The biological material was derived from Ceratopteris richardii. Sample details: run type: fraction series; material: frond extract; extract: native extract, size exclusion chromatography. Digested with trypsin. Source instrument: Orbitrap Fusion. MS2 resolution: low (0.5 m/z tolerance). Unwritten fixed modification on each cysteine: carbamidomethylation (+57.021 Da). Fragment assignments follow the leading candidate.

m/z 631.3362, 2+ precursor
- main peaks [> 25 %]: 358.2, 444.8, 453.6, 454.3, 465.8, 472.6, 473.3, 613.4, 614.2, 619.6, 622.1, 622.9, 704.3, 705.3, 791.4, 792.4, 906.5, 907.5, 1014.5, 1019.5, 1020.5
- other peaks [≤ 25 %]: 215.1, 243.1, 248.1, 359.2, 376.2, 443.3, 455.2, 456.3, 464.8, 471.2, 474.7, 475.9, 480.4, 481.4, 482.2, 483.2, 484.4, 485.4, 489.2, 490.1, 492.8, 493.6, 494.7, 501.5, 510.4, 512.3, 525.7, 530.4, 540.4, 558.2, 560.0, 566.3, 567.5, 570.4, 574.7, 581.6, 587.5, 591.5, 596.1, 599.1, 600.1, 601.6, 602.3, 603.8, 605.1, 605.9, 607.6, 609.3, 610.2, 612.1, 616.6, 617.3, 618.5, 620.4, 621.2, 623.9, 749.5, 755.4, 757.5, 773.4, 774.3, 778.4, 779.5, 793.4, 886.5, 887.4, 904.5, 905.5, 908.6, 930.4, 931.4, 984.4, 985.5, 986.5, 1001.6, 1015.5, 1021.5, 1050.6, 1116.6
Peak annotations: 622.1 = precursor-H2O++ | 791.4 = y7+ | 1019.5 = y9+ | 704.3 = y6+ | 792.4 = y7+ iso1 | 358.2 = b3+ | 1014.5 = b9+ | 471.2 = b4+ | 617.3 = y5+ | 243.1 = b2+ | 886.5 = b8+ or y8-H2O+ | 489.2 = y4+ | 904.5 = y8+ | 443.3 = a4+ | 773.4 = b7+ | 1015.5 = b9+ iso1 | 376.2 = y3+ | 574.7 = y10++ | 248.1 = y2+ | 755.4 = b7-H2O+ | 490.1 = y4+ iso1 | 215.1 = a2+ | 558.2 = b5+ | 510.4 = y9++ | 1001.6 = y9-H2O+
Ranked matches:
1) IEDLSSQLQTK, near certain, 99%
Elemental formula: C53H92N14O21
Monoisotopic mass: 1260.6561 Da
Mass error: +1.3 ppm
Bond coverage: 9 of 10
Stretches of unproven order: T10-K11